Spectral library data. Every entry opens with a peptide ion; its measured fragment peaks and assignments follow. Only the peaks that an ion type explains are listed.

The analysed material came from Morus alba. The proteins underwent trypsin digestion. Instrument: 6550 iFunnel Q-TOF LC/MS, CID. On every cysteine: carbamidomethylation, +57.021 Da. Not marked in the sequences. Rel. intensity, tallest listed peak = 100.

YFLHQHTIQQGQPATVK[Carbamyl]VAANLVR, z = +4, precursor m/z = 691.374
72.0792 94 V immonium
86.0945 25 L/I immonium
101.0698 27 Q immonium
175.1160 11 y1
226.1169 11 internal-QP
274.1823 20 y2
387.2662 12 y3
451.8930 18 b11^3+
457.2805 21 y8^2+
511.7592 15 b8-H2O^2+
550.6091 16 b14^3+
572.3433 29 y5
643.3858 66 y6
741.3698 100 b12^2+
742.4601 34 y7
826.3990 12 b6
866.9241 15 b15-H2O^2+
875.9282 20 b15^2+
896.5259 12 y8-NH3
916.9703 14 b16-NH3^2+
Confidence: strong, 90%